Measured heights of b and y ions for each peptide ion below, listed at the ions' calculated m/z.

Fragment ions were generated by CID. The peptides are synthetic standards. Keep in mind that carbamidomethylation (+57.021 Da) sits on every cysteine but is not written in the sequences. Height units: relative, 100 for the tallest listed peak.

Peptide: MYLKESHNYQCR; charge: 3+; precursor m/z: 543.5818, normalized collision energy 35
moz=667.82, height=100, label=y(10)++
moz=749.35, height=40, label=y(11)++
moz=611.28, height=32, label=y(9)++
moz=740.31, height=25, label=y(5)
moz=482.71, height=23, label=y(7)++
moz=626.27, height=13, label=y(4)
moz=445.22, height=12, label=b(7)++
moz=295.11, height=12, label=b(2)
moz=502.24, height=11, label=b(8)++
moz=463.21, height=9, label=y(3)
moz=665.33, height=8, label=b(5)
moz=408.20, height=5, label=b(3)
moz=439.19, height=4, label=y(6)++
moz=889.42, height=2, label=b(7)
moz=335.15, height=2, label=y(2)
moz=964.41, height=2, label=y(7)
moz=583.77, height=2, label=b(9)++
moz=1093.45, height=2, label=y(8)
moz=536.29, height=1, label=b(4)
moz=370.66, height=1, label=y(5)++
moz=877.37, height=1, label=y(6)
moz=752.36, height=1, label=b(6)
moz=727.81, height=1, label=b(11)++
moz=547.23, height=1, label=y(8)++
moz=313.64, height=1, label=y(4)++
moz=175.12, height=1, label=y(1)
moz=1003.47, height=1, label=b(8)
moz=232.11, height=1, label=y(3)++
moz=1221.54, height=1, label=y(9)
moz=333.17, height=1, label=b(5)++
moz=1166.53, height=1, label=b(9)

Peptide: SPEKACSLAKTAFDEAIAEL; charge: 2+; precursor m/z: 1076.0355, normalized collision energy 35
moz=1010.49, height=100, label=b(19)++
moz=910.45, height=69, label=b(17)++
moz=945.97, height=60, label=b(18)++
moz=944.45, height=55, label=b(9)
moz=853.91, height=27, label=b(16)++
moz=873.41, height=18, label=b(8)
moz=1506.73, height=17, label=b(14)
moz=1244.63, height=14, label=b(12)
moz=1032.52, height=13, label=y(19)++
moz=1391.70, height=12, label=b(13)
moz=1391.74, height=12, label=y(13)
moz=919.47, height=9, label=y(17)++
moz=1278.66, height=8, label=y(12)
moz=818.39, height=8, label=b(15)++
moz=1207.62, height=8, label=y(11)
moz=1635.77, height=7, label=b(15)
moz=855.42, height=7, label=y(16)++
moz=983.99, height=7, label=y(18)++
moz=907.44, height=6, label=y(8)
moz=760.33, height=5, label=b(7)
moz=760.37, height=5, label=y(7)
moz=1706.81, height=5, label=b(16)
moz=673.30, height=5, label=b(6)
moz=753.87, height=5, label=b(14)++
moz=513.27, height=4, label=b(5)
moz=1709.84, height=4, label=y(16)
moz=1173.59, height=4, label=b(11)
moz=819.91, height=4, label=y(15)++
moz=645.35, height=3, label=y(6)
moz=1638.80, height=3, label=y(15)
moz=442.23, height=3, label=b(4)
moz=696.35, height=3, label=b(13)++
moz=696.37, height=3, label=y(13)++
moz=1478.77, height=3, label=y(14)
moz=978.48, height=3, label=y(9)
moz=516.30, height=2, label=y(5)
moz=622.82, height=2, label=b(12)++
moz=1079.53, height=2, label=y(10)
moz=1819.89, height=2, label=b(17)
moz=739.89, height=1, label=y(14)++
moz=445.27, height=1, label=y(4)
moz=604.31, height=1, label=y(11)++
moz=314.13, height=1, label=b(3)
moz=1890.93, height=1, label=b(18)
moz=587.30, height=1, label=b(11)++
moz=1837.94, height=1, label=y(17)
moz=332.18, height=1, label=y(3)
moz=1072.55, height=1, label=b(10)

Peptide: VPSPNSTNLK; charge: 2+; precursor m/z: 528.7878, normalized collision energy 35
moz=479.25, height=100, label=y(9)++
moz=773.42, height=52, label=y(7)
moz=430.73, height=51, label=y(8)++
moz=860.45, height=51, label=y(8)
moz=197.13, height=29, label=b(2)
moz=284.16, height=21, label=b(3)
moz=387.21, height=18, label=y(7)++
moz=562.32, height=11, label=y(5)
moz=495.26, height=11, label=b(5)
moz=676.36, height=9, label=y(6)
moz=910.46, height=9, label=b(9)
moz=475.29, height=8, label=y(4)
moz=797.38, height=8, label=b(8)
moz=260.20, height=7, label=y(2)
moz=957.50, height=4, label=y(9)
moz=582.29, height=4, label=b(6)
moz=381.21, height=3, label=b(4)
moz=374.24, height=3, label=y(3)
moz=683.34, height=1, label=b(7)

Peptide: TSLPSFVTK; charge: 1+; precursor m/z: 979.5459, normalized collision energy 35
moz=678.38, height=100, label=y(6)
moz=791.47, height=17, label=y(7)
moz=732.39, height=7, label=b(7)
moz=494.30, height=7, label=y(4)
moz=347.23, height=5, label=y(3)
moz=633.32, height=4, label=b(6)
moz=878.50, height=3, label=y(8)
moz=833.44, height=3, label=b(8)
moz=581.33, height=2, label=y(5)
moz=486.26, height=2, label=b(5)
moz=399.22, height=1, label=b(4)
moz=302.17, height=1, label=b(3)

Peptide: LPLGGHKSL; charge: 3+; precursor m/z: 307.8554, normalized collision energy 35
moz=404.74, height=100, label=y(8)++
moz=356.21, height=14, label=y(7)++
moz=211.14, height=3, label=b(2)
moz=395.73, height=3, label=b(8)++
moz=299.67, height=1, label=y(6)++
moz=347.23, height=1, label=y(3)
moz=598.33, height=1, label=y(6)
moz=219.13, height=1, label=y(2)
moz=288.17, height=1, label=b(6)++
moz=352.22, height=1, label=b(7)++
moz=242.65, height=1, label=y(4)++
moz=132.10, height=1, label=y(1)
moz=484.29, height=1, label=y(4)
moz=110.07, height=1, label=immonium H
moz=541.31, height=1, label=y(5)
moz=324.23, height=1, label=b(3)
moz=438.27, height=1, label=b(5)
moz=711.41, height=1, label=y(7)
moz=174.12, height=1, label=y(3)++